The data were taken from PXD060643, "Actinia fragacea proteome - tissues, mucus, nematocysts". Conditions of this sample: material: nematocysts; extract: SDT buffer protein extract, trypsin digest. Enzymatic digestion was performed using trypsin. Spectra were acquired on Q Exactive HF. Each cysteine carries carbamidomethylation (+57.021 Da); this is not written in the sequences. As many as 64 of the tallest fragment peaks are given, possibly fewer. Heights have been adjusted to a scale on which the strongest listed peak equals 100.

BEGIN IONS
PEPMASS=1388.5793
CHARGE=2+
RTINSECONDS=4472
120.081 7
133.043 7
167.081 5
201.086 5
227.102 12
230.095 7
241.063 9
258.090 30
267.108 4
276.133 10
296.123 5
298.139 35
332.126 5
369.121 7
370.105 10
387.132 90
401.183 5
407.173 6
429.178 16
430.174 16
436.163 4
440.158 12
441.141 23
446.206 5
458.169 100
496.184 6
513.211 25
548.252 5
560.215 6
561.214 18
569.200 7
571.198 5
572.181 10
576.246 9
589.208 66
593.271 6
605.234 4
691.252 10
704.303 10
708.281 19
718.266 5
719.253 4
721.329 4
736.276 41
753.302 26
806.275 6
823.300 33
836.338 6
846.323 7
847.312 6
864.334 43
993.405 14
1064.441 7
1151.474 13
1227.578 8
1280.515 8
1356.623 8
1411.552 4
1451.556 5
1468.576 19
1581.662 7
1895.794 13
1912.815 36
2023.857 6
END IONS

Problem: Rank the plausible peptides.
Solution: CPEAMFQPSFLGMESAGIHETCYN
Confidence: high, 99%

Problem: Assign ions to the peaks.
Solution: imm(F) at 120.081; a1 at 133.043; int. EA at 201.086; int. PE at 227.102; a2 at 230.095; b2 at 258.090; int. HE at 267.108; int. FQ at 276.133; y2 at 296.123; int. PEA at 298.139; int. EAM at 332.126; b3-H2O at 369.121; b3 at 387.132; int. MFQ at 407.173; int. PEAM at 429.178; a4 at 430.174; b4-H2O at 440.158; b4 at 458.169; a5 at 561.214; b5-H2O at 571.198; int. PEAMF at 576.246; b5 at 589.208; int. PEAMFQ at 704.303; a6 at 708.281; b6-H2O at 718.266; b6 at 736.276; y6-NH3 at 806.275; y6 at 823.300; a7 at 836.338; b7-H2O at 846.323; b7-NH3 at 847.312; b7 at 864.334; y8 at 993.405; y9 at 1064.441; y10 at 1151.474; y11 at 1280.515; y12 at 1411.552; y13-NH3 at 1451.556; y13 at 1468.576; y14 at 1581.662; y17-NH3 at 1895.794; y17 at 1912.815; y18-NH3 at 2023.857

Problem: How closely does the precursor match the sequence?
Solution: Computed m/z 1388.5791, giving +0.1 ppm error.

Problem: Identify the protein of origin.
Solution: Actin, cytoplasmic-like (LOC116301916, A0A6P8IJM9, Actinia tenebrosa), residues 258 to 281.